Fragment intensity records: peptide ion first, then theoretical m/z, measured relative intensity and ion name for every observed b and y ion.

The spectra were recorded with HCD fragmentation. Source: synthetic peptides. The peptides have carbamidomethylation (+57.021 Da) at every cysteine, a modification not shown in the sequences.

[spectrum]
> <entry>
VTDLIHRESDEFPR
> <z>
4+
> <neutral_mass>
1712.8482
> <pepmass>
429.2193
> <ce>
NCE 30
[136.589,1] (y2^2)
[175.119,9] (y1)
[201.123,26] (b2)
[272.172,19] (y2)
[316.150,2] (b3)
[391.520,10] (y9^3)
[419.240,14] (y3)
[429.214,8] (y10^3)
[466.909,10] (y11^3)
[505.251,10] (y12^3)
[518.246,20] (y8^2)
[538.934,24] (y13^3)
[548.283,23] (y4)
[583.794,3] (b10^2)
[586.776,100] (y9^2)
[643.318,66] (y10^2)
[648.315,4] (b11^2)
[663.310,4] (y5)
[699.860,50] (y11^2)
[750.342,4] (y6)
[757.373,19] (y12^2)
[879.384,4] (y7)

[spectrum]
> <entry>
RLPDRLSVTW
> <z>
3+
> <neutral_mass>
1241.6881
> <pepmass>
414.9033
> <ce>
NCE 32
[205.097,80] (y1)
[270.192,10] (b2)
[306.145,15] (y2)
[319.690,28] (b5^2)
[381.219,9] (y6^2)
[419.748,100] (b7^2)
[469.283,38] (b8^2)
[482.272,29] (b4)
[519.806,38] (b9^2)
[838.489,9] (b7)

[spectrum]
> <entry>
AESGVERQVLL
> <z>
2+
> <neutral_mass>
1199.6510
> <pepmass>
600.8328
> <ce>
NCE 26
[132.102,11] (y1)
[201.087,32] (b2)
[245.186,63] (y2)
[429.209,20] (b8^2)
[478.743,34] (b9^2)
[535.285,17] (b10^2)
[628.414,12] (y5)
[757.457,15] (y6)
[913.547,20] (y8)
[956.480,100] (b9)
[1000.579,63] (y9)
[1069.564,17] (b10)

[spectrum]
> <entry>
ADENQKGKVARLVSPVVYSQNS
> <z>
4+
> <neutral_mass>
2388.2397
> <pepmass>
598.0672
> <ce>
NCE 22
[106.050,6] (y1)
[187.071,2] (b2)
[220.093,34] (y2)
[348.151,4] (y3)
[435.183,4] (y4)
[485.751,1] (b9^2)
[499.611,2] (b14^3)
[531.962,15] (b15^3)
[564.985,42] (b16^3)
[598.007,95] (b17^3)
[652.362,32] (b18^3)
[681.372,29] (b19^3)
[705.397,3] (b13^2)
[724.059,12] (b20^3)
[748.913,11] (b14^2)
[762.073,4] (b21^3)
[846.973,68] (b16^2)
[896.507,100] (b17^2)
[978.039,13] (b18^2)
[1021.555,5] (b19^2)

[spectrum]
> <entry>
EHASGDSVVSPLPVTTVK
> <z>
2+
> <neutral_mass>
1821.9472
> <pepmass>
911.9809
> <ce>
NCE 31
[147.113,14] (y1)
[246.181,13] (y2)
[267.109,100] (b2)
[338.146,62] (b3)
[347.229,13] (y3)
[425.178,11] (b4)
[448.277,28] (y4)
[590.286,8] (b12^2)
[597.226,23] (b6)
[638.812,7] (b13^2)
[644.398,94] (y6)
[684.258,11] (b7)
[783.327,28] (b8)
[847.460,17] (y17^2)
[854.535,46] (y8)
[882.395,33] (b9)
[941.567,66] (y9)
[969.427,17] (b10)
[1040.635,55] (y10)
[1139.703,15] (y11)
[1179.564,28] (b12)
[1226.735,30] (y12)
[1341.762,8] (y13)
[1398.784,20] (y14)
[1485.816,47] (y15)
[1556.853,36] (y16)

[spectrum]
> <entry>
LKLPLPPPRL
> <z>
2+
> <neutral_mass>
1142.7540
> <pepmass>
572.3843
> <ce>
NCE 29
[132.102,1] (y1)
[242.186,27] (b2)
[290.184,12] (y5^2)
[346.726,1] (y6^2)
[355.270,29] (b3)
[395.253,7] (y7^2)
[451.795,11] (y8^2)
[482.309,2] (y4)
[515.842,2] (y9^2)
[565.407,5] (b5)
[579.361,33] (y5)
[662.460,1] (b6)
[692.445,4] (y6)
[789.498,100] (y7)
[902.582,20] (y8)

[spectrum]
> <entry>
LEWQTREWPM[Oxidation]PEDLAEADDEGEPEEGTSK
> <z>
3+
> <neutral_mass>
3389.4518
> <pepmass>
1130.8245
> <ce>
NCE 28
[147.113,5] (y1)
[234.145,10] (y2)
[243.134,9] (b2)
[335.193,8] (y3)
[392.214,21] (y4)
[521.257,17] (y5)
[650.299,12] (y6)
[747.352,100] (y7)
[800.367,5] (b12^2)
[814.421,7] (b6)
[876.395,8] (y8)
[933.416,25] (y9)
[943.463,25] (b7)
[1062.459,11] (y10)
[1129.542,64] (b8)
[1177.485,15] (y11)
[1226.595,4] (b9)
[1292.512,23] (y12)
[1363.550,16] (y13)
[1373.631,28] (b10)
[1492.592,6] (y14)
[1563.629,11] (y15)

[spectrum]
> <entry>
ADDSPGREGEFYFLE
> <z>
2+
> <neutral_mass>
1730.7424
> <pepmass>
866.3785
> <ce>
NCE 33
[148.060,47] (y1)
[187.071,15] (b2)
[261.145,100] (y2)
[302.098,15] (b3)
[389.130,15] (b4)
[408.213,11] (y3)
[507.710,12] (b10^2)
[571.276,3] (y4)
[581.244,24] (b11^2)
[662.776,18] (b12^2)
[699.306,14] (b7)
[736.310,5] (b13^2)
[773.346,12] (y13^2)
[828.348,16] (b8)
[885.370,4] (b9)
[1014.412,67] (b10)
[1161.481,96] (b11)
[1246.574,4] (y10)
[1324.544,100] (b12)
[1343.627,22] (y11)
[1430.659,3] (y12)
[1471.612,59] (b13)
[1584.697,2] (b14)

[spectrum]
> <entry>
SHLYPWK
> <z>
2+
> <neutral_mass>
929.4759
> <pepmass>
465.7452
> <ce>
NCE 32
[147.113,27] (y1)
[225.098,100] (b2)
[333.192,18] (y2)
[338.182,52] (b3)
[392.692,1] (b6^2)
[422.229,23] (y6^2)
[430.245,73] (y3)
[501.246,27] (b4)
[593.308,23] (y4)
[598.298,6] (b5)
[706.392,20] (y5)
[784.378,2] (b6)
[843.451,1] (y6)

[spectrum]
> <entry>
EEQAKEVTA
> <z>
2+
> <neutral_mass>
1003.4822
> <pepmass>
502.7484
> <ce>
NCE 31
[191.103,100] (y2)
[259.092,13] (b2)
[458.188,5] (b4)
[547.309,19] (y5)
[586.283,7] (b5)
[618.346,23] (y6)
[715.326,20] (b6)
[746.404,11] (y7)
[814.394,23] (b7)
[915.442,5] (b8)

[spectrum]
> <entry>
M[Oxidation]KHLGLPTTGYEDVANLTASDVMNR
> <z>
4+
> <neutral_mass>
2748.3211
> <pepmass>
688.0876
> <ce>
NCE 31
[175.119,39] (y1)
[289.162,18] (y2)
[420.202,36] (y3)
[519.271,56] (y4)
[526.281,12] (b4)
[526.781,13] (b10^2)
[608.313,14] (b11^2)
[634.298,33] (y5)
[672.834,15] (b12^2)
[696.386,44] (b6)
[721.330,90] (y6)
[730.348,72] (b13^2)
[779.882,25] (b14^2)
[792.367,100] (y7)
[815.401,36] (b15^2)
[872.422,38] (b16^2)
[893.415,99] (y8)
[1006.499,16] (y9)

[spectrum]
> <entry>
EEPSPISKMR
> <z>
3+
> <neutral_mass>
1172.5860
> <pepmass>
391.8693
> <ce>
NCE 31
[175.119,9] (y1)
[259.092,4] (b2)
[317.689,4] (y5^2)
[366.215,100] (y6^2)
[409.731,43] (y7^2)
[434.254,8] (y3)
[458.258,16] (y8^2)
[521.286,62] (y4)
[634.370,25] (y5)
[731.423,65] (y6)
[818.455,21] (y7)

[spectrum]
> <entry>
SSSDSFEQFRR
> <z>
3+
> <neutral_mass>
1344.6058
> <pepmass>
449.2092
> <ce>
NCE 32
[175.071,23] (b2)
[175.119,18] (y1)
[239.648,1] (y3^2)
[262.103,1] (b3)
[303.677,13] (y4^2)
[331.220,1] (y2)
[368.198,7] (y5^2)
[377.130,1] (b4)
[441.733,11] (y6^2)
[478.288,2] (y3)
[485.249,100] (y7^2)
[542.762,35] (y8^2)
[586.278,99] (y9^2)
[606.347,2] (y4)
[629.794,35] (y10^2)
[735.390,2] (y5)
[882.458,1] (y6)

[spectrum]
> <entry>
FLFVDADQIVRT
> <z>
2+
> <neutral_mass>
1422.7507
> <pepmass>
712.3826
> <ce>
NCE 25
[261.160,79] (b2)
[276.167,27] (y2)
[375.235,13] (y3)
[408.228,50] (b3)
[459.238,1] (y8^2)
[488.319,9] (y4)
[507.297,10] (b4)
[508.772,2] (y9^2)
[582.306,25] (y10^2)
[616.378,12] (y5)
[622.324,6] (b5)
[638.848,4] (y11^2)
[652.854,8] (b11^2)
[693.361,3] (b6)
[731.405,20] (y6)
[802.442,27] (y7)
[808.388,2] (b7)
[917.469,100] (y8)
[936.446,3] (b8)
[1016.537,61] (y9)
[1049.530,5] (b9)
[1148.599,3] (b10)
[1163.605,76] (y10)
[1276.690,3] (y11)